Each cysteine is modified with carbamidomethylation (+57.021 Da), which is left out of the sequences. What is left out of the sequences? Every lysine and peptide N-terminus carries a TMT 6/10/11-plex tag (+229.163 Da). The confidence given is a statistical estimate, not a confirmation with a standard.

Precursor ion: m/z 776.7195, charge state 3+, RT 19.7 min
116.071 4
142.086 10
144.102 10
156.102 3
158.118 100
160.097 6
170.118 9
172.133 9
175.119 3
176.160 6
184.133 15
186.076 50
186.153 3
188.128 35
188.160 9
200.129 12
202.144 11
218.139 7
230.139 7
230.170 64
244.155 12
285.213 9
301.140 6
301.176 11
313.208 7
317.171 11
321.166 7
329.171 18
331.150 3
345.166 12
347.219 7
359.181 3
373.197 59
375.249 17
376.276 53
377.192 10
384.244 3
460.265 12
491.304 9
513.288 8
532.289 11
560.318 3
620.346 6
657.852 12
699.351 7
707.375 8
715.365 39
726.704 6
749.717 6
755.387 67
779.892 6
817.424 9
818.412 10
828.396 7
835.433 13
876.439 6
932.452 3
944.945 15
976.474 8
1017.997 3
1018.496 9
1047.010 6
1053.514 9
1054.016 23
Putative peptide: M(ox)AEGEEKEDQSEDK
Conf.: 90%
Modifications: oxidation on M1; Chemical formula: C87[13C]12H161N20[15N]3O38S; Monoisotopic mass: 2327.1407 Da; Precursor mass error: -1.7 ppm; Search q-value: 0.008; Order not shown by the fragments: A2-E3, G4-D9
Fragment annotation:
116.071 4 ?
142.086 10 ?
144.102 10 ?
156.102 3 ?
158.118 100 ?
160.097 6 ?
170.118 9 ?
172.133 9 ?
175.119 3 ?
176.160 6 ?
184.133 15 ?
186.076 50 ?
186.153 3 ?
188.128 35 ?
188.160 9 ?
200.129 12 ?
202.144 11 ?
218.139 7 ?
230.139 7 ?
230.170 64 intact tag
244.155 12 ?
285.213 9 ?
301.140 6 ?
301.176 11 ?
313.208 7 ?
317.171 11 ?
321.166 7 ?
329.171 18 ?
331.150 3 ?
345.166 12 ?
347.219 7 ?
359.181 3 ?
373.197 59 ?
375.249 17 ?
376.276 53 y_1
377.192 10 ?
384.244 3 b_2-CH4SO
460.265 12 ?
491.304 9 y_2
513.288 8 b_3-CH4SO
532.289 11 ?
560.318 3 ?
620.346 6 y_3
657.852 12 ?
699.351 7 b_5-CH4SO
707.375 8 y_4
715.365 39 ?
726.704 6 ?
749.717 6 ?
755.387 67 parent-CH4SO 3+
779.892 6 ?
817.424 9 y_5-H2O
818.412 10 y_5-NH3
828.396 7 b_6-CH4SO
835.433 13 y_5
876.439 6 y_11 2+
932.452 3 y_6-H2O
944.945 15 ?
976.474 8 y_13 2+
1017.997 3 ?
1018.496 9 ?
1047.010 6 ?
1053.514 9 ?
1054.016 23 ?

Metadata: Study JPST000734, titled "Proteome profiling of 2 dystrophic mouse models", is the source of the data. Species of origin: Mus musculus. Conditions of this sample: strain: C57BL/6 background; material: tibialis anterior muscle; health: mixed: healthy and Duchenne muscular dystrophy models; multiplexed genotypes: wild type, mdx, mdx52 (3 mice each); fraction: IEF fraction 21. Proteolysis was carried out with trypsin. Mass spectrometer Q Exactive, fragmentation HCD.